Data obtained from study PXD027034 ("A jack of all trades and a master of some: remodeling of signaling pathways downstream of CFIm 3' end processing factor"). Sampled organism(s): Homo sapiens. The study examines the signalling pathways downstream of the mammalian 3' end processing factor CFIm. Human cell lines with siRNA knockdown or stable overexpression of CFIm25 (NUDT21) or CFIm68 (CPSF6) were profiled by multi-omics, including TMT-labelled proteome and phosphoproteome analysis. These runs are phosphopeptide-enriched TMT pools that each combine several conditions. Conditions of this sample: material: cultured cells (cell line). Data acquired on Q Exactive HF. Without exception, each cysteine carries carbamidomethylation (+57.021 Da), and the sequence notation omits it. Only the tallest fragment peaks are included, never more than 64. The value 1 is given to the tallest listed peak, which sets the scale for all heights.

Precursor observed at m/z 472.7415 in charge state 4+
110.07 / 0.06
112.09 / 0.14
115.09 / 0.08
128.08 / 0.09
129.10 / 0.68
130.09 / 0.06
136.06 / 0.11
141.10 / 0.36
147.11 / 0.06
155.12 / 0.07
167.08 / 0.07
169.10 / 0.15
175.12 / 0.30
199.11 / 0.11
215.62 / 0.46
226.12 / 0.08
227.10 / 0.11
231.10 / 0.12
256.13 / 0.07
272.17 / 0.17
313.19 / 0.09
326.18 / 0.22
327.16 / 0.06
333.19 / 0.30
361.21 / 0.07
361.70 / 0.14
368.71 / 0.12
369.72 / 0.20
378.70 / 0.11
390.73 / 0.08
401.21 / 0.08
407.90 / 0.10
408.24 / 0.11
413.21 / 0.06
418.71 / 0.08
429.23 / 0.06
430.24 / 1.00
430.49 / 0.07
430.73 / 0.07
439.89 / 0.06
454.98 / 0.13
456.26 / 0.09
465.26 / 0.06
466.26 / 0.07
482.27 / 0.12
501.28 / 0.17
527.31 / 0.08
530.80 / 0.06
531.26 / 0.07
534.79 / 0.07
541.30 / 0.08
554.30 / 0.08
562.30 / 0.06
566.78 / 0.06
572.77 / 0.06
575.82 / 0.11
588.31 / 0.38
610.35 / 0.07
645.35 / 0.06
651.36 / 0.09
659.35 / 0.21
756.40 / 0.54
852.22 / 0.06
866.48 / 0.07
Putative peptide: APEKRAS(+79.97)PSKPASAPASR
Est. probability: 98%
Molecular formula: C76H131N26O28P
Bonds covered: 10 of 17
Species: Homo sapiens
Measured neutral mass: 1886.937 Da
Order not shown by the fragments: E3-S7, P8-K10, A16-S17
Matched peaks:
110.07 / 0.06 = ?
112.09 / 0.14 = imm(R-NH3)
115.09 / 0.08 = ?
128.08 / 0.09 = ?
129.10 / 0.68 = ?
130.09 / 0.06 = ?
136.06 / 0.11 = ?
141.10 / 0.36 = a2
147.11 / 0.06 = ?
155.12 / 0.07 = ?
167.08 / 0.07 = ?
169.10 / 0.15 = b2
175.12 / 0.30 = y1
199.11 / 0.11 = int. PE-CO
215.62 / 0.46 = y4++
226.12 / 0.08 = ?
227.10 / 0.11 = int. PE
231.10 / 0.12 = ?
256.13 / 0.07 = int. PAS
272.17 / 0.17 = ?
313.19 / 0.09 = int. PSK
326.18 / 0.22 = ?
327.16 / 0.06 = int. PASA
333.19 / 0.30 = y3
361.21 / 0.07 = ?
361.70 / 0.14 = b7-H3PO4++
368.71 / 0.12 = ?
369.72 / 0.20 = ?
378.70 / 0.11 = y8++
390.73 / 0.08 = ?
401.21 / 0.08 = ?
407.90 / 0.10 = ?
408.24 / 0.11 = ?
413.21 / 0.06 = y4-NH3
418.71 / 0.08 = ?
429.23 / 0.06 = ?
430.24 / 1.00 = y4
430.49 / 0.07 = ?
430.73 / 0.07 = ?
439.89 / 0.06 = ?
454.98 / 0.13 = y17++++
456.26 / 0.09 = ?
465.26 / 0.06 = ?
466.26 / 0.07 = ?
482.27 / 0.12 = ?
501.28 / 0.17 = y5
527.31 / 0.08 = ?
530.80 / 0.06 = ?
531.26 / 0.07 = ?
534.79 / 0.07 = y11++
541.30 / 0.08 = ?
554.30 / 0.08 = ?
562.30 / 0.06 = ?
566.78 / 0.06 = b10++
572.77 / 0.06 = ?
575.82 / 0.11 = ?
588.31 / 0.38 = y6
610.35 / 0.07 = ?
645.35 / 0.06 = b13-H3PO4++
651.36 / 0.09 = ?
659.35 / 0.21 = y7
756.40 / 0.54 = y8
852.22 / 0.06 = ?
866.48 / 0.07 = y9-H2O